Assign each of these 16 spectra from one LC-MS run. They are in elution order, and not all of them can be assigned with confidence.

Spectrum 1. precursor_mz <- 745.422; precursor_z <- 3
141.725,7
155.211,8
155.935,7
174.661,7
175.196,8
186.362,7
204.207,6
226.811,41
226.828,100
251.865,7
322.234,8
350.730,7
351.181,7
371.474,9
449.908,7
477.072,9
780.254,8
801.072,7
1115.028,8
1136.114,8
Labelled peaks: none
Hits: no peptide assigned
Measured neutral mass: 2233.244 Da

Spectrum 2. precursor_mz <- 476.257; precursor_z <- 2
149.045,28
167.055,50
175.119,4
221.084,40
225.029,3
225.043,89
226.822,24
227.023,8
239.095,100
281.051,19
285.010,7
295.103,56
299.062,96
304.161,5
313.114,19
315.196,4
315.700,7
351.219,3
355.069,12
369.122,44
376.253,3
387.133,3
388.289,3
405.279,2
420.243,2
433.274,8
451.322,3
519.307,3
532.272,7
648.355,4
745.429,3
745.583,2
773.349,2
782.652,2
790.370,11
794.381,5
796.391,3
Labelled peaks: none
Hits: no confident match
Measured neutral mass: 950.499 Da

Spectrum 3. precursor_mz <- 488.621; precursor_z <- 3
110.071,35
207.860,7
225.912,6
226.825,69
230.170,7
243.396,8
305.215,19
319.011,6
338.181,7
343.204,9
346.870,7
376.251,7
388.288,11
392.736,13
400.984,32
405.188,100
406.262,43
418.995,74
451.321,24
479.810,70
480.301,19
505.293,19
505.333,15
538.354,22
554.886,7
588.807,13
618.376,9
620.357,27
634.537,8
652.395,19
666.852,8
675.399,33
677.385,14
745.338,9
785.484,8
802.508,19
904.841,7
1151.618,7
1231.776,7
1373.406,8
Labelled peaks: 451.321 is y1, 538.354 is y2, 652.395 is y3, 376.251 is b1, 505.293 is b2, 618.376 is b3, 675.399 is b4, 110.071 is immonium H, 305.215 is intact tag
Hits: {"[+304.2071]-AEIGHNSK[+304.2071]": 0.98}
Explained intensity: 22%; Backbone bonds with an ion: 7 of 7; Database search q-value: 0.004; Measured neutral mass: 1462.841 Da; Stretches of unproven order: none

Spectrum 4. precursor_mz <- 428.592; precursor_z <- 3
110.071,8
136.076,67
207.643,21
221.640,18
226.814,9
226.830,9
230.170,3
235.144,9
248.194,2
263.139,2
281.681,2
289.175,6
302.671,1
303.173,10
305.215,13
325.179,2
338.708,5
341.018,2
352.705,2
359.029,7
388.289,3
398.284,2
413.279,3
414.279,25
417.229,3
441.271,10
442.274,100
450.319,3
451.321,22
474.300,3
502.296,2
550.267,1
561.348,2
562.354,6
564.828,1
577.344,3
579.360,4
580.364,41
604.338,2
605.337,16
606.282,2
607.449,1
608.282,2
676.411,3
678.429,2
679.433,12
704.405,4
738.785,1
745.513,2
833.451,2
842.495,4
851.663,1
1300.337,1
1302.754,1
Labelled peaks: none
Hits: none found
Measured neutral mass: 1282.754 Da

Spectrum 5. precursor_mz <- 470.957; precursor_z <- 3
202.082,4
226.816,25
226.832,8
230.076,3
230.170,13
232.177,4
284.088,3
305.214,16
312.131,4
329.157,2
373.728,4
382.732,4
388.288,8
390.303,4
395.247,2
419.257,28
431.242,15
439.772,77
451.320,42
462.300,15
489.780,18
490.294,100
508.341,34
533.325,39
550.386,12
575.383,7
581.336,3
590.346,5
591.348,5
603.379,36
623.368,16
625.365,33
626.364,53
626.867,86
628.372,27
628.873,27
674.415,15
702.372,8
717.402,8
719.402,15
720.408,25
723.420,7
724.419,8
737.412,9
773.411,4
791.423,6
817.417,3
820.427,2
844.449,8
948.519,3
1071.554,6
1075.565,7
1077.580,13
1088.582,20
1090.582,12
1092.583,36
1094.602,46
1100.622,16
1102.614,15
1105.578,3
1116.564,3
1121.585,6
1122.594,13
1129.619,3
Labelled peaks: 451.320 is y1, 550.386 is y2, 439.772 is y5^2+, 533.325 is b2, 590.346 is b3, 373.728 is b4^2+, 431.242 is b5^2+, 844.449 is b5-NH3, 390.303 is a1, 305.214 is intact tag
Hits: {"[+304.2071]-IDGRDVK[+304.2071]": 0.70}
Measured neutral mass: 1409.849 Da

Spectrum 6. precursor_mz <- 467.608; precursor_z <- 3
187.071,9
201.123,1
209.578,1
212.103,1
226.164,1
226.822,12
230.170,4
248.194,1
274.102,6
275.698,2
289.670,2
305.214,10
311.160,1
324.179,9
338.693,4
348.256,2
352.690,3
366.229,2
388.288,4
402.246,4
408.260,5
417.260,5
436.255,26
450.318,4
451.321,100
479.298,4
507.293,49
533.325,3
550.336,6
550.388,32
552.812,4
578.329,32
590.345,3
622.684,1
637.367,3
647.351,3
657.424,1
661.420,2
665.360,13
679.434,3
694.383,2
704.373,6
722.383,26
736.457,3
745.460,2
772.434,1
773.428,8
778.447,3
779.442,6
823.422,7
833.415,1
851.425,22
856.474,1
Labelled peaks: none
Hits: no reliable match
Measured neutral mass: 1399.802 Da

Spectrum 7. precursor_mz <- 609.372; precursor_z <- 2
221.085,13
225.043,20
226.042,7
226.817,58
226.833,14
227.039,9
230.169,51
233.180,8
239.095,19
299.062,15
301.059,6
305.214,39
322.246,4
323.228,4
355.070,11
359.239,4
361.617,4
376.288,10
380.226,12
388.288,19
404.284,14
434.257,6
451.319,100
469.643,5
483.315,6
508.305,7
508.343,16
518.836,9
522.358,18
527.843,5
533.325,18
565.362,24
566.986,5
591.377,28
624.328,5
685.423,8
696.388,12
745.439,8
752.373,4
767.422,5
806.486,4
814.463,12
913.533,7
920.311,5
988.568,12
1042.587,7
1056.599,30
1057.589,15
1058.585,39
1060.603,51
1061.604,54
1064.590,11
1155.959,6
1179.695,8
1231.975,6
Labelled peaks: none
Hits: none found
Measured neutral mass: 1216.729 Da

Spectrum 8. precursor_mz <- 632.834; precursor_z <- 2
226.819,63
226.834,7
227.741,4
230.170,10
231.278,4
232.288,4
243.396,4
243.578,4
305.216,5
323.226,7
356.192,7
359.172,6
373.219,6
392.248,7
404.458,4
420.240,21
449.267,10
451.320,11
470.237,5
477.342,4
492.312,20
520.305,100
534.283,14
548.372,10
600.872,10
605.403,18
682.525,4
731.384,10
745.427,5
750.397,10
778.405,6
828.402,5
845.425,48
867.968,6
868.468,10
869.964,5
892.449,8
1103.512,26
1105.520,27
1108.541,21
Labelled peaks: 373.219 is y3, 731.384 is y6, 845.425 is y7, 420.240 is b1, 534.283 is b2, 778.405 is b4, 892.449 is b5, 356.192 is y3-NH3, 470.237 is y4-NH3, 828.402 is y7-NH3, 392.248 is a1, 359.172 is internal NPF, 305.216 is intact tag
Hits: {"[+304.2071]-DNPFNPTR": 0.70}
Measured neutral mass: 1263.653 Da

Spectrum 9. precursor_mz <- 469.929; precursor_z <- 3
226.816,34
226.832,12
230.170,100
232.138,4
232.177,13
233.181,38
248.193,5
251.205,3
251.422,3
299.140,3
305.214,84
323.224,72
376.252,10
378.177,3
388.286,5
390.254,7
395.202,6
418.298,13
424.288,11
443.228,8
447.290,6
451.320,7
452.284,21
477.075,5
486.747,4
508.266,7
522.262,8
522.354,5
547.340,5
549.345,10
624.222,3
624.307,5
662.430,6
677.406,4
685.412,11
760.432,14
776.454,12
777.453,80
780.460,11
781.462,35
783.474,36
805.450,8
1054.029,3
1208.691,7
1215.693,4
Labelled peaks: none
Hits: unidentified
Measured neutral mass: 1406.765 Da

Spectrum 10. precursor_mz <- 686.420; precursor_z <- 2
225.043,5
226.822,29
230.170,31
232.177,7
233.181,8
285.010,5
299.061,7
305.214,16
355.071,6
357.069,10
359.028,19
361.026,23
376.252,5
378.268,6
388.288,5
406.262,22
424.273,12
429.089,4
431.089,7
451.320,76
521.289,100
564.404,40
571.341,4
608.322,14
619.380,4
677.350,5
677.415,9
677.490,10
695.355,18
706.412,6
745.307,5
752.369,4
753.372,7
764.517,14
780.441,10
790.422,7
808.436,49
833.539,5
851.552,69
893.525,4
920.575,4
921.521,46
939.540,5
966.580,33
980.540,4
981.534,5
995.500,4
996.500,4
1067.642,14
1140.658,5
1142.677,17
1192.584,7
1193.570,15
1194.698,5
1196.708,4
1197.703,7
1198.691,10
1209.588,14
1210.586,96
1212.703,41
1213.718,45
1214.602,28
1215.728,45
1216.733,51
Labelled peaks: none
Hits: unknown
Measured neutral mass: 1370.825 Da

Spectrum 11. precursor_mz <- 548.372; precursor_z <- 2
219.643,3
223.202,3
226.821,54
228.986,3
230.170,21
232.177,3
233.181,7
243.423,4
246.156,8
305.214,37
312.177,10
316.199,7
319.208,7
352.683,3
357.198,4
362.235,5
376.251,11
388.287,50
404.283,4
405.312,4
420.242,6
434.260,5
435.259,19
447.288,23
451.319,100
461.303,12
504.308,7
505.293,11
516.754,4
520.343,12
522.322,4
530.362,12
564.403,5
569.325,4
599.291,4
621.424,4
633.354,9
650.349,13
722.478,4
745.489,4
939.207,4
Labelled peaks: none
Hits: no confident match
Measured neutral mass: 1094.729 Da

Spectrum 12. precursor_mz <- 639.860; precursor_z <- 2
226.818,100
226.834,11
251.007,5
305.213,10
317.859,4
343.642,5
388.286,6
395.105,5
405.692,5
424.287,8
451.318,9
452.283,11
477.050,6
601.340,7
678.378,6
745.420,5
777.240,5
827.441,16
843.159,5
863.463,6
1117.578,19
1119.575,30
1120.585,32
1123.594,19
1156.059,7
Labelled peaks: 601.340 is y5, 827.441 is y7, 452.283 is b1, 678.378 is b3, 863.463 is b5, 424.287 is a1, 305.213 is intact tag
Hits: {"[+304.2071]-FPENAQLR": 0.45}
Measured neutral mass: 1277.705 Da

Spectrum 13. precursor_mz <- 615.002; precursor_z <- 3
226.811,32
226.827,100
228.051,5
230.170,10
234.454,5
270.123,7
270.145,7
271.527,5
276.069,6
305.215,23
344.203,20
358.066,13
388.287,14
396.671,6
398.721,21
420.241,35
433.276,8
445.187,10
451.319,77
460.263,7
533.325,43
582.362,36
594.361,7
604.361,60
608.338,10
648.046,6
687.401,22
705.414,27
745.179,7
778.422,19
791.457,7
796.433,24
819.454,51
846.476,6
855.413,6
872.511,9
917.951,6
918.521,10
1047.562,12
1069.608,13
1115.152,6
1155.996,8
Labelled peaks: none
Hits: none found
Measured neutral mass: 1841.984 Da

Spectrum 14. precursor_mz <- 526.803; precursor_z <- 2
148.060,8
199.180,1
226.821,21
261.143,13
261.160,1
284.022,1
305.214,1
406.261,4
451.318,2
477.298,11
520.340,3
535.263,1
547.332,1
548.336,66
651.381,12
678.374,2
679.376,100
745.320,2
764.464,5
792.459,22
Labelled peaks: 148.060 is y1, 261.143 is y2, 406.261 is b1, 477.298 is b2, 548.336 is b3, 679.376 is b4, 792.459 is b5, 520.340 is a3, 651.381 is a4, 764.464 is a5, 305.214 is intact tag
Hits: {"[+304.2071]-TAAMILE": 0.90}
Explained intensity: 89%; Backbone bonds with an ion: 6 of 6; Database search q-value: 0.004; Measured neutral mass: 1051.591 Da; Stretches of unproven order: none

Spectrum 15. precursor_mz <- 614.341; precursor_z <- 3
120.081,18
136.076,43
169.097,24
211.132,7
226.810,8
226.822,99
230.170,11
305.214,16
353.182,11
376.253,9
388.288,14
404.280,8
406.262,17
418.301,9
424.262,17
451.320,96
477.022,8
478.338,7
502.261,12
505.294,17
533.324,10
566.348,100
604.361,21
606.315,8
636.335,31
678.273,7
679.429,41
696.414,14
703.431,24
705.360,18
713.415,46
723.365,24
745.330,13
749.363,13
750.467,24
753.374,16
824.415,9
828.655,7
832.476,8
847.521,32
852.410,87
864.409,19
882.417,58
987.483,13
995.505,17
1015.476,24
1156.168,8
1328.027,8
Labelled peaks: none
Hits: unknown
Measured neutral mass: 1840.001 Da
A peptide near this m/z would explain some peaks: [+304.2071]-AEMSEYLFDK[+304.2071] (3+), giving 451.320 is y1, 505.294 is b2, 566.348 is y2, 636.335 is b3, 713.415 is y3, 723.365 is b4, 852.410 is b5, 1015.476 is b6

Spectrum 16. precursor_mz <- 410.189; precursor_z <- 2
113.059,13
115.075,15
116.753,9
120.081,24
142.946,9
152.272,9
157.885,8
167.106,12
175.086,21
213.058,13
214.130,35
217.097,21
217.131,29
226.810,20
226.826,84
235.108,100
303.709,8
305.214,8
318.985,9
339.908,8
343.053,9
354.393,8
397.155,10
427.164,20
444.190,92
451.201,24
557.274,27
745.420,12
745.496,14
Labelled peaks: none
Hits: unidentified
Measured neutral mass: 818.363 Da

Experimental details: The biological source of the sample is Bdellovibrio bacteriovorus HD100. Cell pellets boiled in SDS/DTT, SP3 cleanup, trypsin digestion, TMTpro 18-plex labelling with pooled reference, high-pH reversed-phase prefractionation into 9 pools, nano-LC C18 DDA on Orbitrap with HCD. Sample conditions: strain: HD100 and K-12 MG1655; material: cell pellet; genotype: wild type; medium: Ca/HEPES buffer. Peptides were generated by digestion with trypsin. Spectrometer: Orbitrap Fusion Lumos.